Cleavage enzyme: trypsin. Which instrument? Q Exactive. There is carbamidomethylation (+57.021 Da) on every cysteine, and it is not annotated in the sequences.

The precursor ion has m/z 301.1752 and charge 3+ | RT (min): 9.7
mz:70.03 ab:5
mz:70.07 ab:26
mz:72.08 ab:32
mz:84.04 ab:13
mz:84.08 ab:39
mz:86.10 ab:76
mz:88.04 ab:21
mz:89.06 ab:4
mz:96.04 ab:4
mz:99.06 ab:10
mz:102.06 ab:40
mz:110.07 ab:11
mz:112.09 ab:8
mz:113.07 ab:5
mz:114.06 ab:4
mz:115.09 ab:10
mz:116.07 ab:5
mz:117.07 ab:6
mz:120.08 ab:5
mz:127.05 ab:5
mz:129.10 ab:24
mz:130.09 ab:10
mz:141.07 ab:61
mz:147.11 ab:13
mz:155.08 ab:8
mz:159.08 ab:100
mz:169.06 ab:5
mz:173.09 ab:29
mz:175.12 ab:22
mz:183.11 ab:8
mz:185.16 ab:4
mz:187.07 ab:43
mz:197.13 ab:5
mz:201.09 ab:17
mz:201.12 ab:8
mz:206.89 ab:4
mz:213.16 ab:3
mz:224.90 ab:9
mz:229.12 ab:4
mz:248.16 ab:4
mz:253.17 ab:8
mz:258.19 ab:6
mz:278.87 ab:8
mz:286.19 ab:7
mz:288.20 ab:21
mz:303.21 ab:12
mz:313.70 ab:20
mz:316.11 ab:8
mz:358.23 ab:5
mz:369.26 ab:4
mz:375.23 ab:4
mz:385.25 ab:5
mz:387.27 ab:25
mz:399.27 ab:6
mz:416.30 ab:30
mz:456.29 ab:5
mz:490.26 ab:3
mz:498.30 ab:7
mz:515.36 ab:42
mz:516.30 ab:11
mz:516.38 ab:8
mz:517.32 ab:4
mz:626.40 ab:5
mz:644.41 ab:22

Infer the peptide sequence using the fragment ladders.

Since the precursor at m/z 301.1752 has charge 3+, its neutral mass is 900.504 Da.

y series, C-terminal residue first, counted from water plus a proton (19.018):
y1 147.11: +128.09 = K
y2 303.21: +156.10 = R
y3 416.30: +113.09 = L/I
y4 515.36: +99.06 = V
y5 644.41: +129.05 = E
The gap from the last y ion to the whole peptide (MH+) is 257.10, which corresponds to a gap (could be A + W, or C(+57.02) + P, or E + Q, in either order)

These singly charged ions give only part of the sequence: [257.10 Da]EVLRK. Leu and Ile weigh the same, so both are written L.

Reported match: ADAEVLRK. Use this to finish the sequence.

Gap 257.10 -> ADA (257.101)
Peptide mass: 900.503 Da (calculated).

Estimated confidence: 99%
Interpreted peaks: {"y1": 147.11, "y2": 303.21, "y3": 416.30, "y4": 515.36, "y4^2": 258.19, "y5": 644.41, "y6^2": 358.23, "b2": 187.07, "y1-H2O": 129.10, "y1-NH3": 130.09, "y2-NH3": 286.19, "y3-NH3": 399.27, "y5-H2O": 626.40, "y5-H2O^2": 313.70, "b2-H2O": 169.06, "a2": 159.08, "int AE-CO": 173.09, "int VL-CO": 185.16, "int AE": 201.09, "int EV-CO": 201.12, "int VL": 213.16, "int EV": 229.12, "int DAE": 316.11, "int VLR": 369.26, "int EVLR": 498.30, "imm. V": 72.08, "imm. E-H2O": 84.04, "imm. K-NH3": 84.08, "imm. L/I": 86.10, "imm. D": 88.04, "imm. E": 102.06, "imm. R-NH3": 112.09}